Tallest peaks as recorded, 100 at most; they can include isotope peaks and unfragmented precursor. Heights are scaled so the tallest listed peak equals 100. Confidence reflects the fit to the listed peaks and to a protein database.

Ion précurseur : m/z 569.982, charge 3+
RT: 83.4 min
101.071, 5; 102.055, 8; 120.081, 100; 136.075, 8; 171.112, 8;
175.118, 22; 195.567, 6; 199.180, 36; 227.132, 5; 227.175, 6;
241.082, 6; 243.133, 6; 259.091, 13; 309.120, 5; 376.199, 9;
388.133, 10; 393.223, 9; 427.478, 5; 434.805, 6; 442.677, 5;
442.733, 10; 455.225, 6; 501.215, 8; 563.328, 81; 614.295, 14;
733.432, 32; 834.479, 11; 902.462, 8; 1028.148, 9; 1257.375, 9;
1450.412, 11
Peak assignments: y1+ +R 175.118, y3+ +AF 393.223, y5+ +GI 563.328, y7+ +GL 733.432, y8+ +T 834.479, b2+ +LI 227.175, b5+ +EEE 614.295, y3-NH3+ 376.199, a2+ 199.180, int GL 171.112, int EE-H2O 241.082, int IE 243.133, int EE 259.091, int EEE 388.133, int IEEE 501.215, E immonium 102.055, F immonium 120.081
Candidate: LIEEEIFTGLGIAFR
Certainty: very strong, 99%
Mods: none
Chemical formula: C80H126N18O23
Calculated monoisotopic mass: 1706.9243 Da
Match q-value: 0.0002
Source protein: Serine--tRNA ligase (serS, A0AA87TG11)
Location: 302-316
Neutral mass: 1706.924 Da
Order taken from the database: I6-F7, G9-L10, G11-I12, A13-F14

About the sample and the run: Conditions of this sample: material: cell pellet. Peptides were generated by digestion with trypsin. These spectra were measured on Q Exactive.